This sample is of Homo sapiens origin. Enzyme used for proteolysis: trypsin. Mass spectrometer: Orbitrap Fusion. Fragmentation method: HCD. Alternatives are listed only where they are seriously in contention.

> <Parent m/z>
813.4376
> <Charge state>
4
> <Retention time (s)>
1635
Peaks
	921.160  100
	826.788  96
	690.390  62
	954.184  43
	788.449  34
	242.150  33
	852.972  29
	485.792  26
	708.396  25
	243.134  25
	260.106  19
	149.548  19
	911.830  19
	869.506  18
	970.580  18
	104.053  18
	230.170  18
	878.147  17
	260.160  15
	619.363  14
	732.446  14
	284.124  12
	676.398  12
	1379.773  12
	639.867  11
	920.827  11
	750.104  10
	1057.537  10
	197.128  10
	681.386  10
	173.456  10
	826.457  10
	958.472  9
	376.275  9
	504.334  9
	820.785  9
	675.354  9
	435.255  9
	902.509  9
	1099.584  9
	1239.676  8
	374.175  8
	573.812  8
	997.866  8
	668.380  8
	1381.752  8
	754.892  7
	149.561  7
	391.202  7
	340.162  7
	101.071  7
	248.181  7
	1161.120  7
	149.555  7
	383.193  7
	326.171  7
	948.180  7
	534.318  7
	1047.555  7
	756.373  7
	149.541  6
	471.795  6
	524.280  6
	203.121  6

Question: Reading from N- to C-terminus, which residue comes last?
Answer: Leucine or isoleucine [L/I].

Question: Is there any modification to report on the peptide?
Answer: Yes. What should be reported: a TMT 6/10/11-plex tag on the N-terminus, a TMT 6/10/11-plex tag on K3 and a TMT 6/10/11-plex tag on K15.

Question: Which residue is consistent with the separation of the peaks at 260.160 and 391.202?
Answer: They sit 131.042 apart, and that matches methionine (M) (residue mass 131.040).

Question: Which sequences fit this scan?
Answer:
1. (tmt)-GYK(tmt)YPPGGTPVEVSK(tmt)DDPGEVMQL | high

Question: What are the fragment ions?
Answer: y2 260.160 | y3 391.202 | b4 970.580 | b4++ 485.792 | b5++ 534.318 | b8++ 639.867 | b9 1379.773 | b9++ 690.390 | b11++ 788.449 | b12++ 852.972 | b13++ 902.509 | b15+++ 750.104 | b17++ 1239.676 | b17+++ 826.788 | b19+++ 878.147 | b20+++ 921.160 | b21+++ 954.184 | b22+++ 997.866 | y2-H2O 242.150 | y2-NH3 243.134 | y3-NH3 374.175 | b9-H2O++ 681.386 | internal PV 197.128 | internal MQ 260.106 | internal PGE 284.124 | internal PVE 326.171 | internal PGEV 383.193 | internal SK(tmt)DD 675.354 | imm. Q 101.071 | imm. M 104.053 | cleaved tag 230.170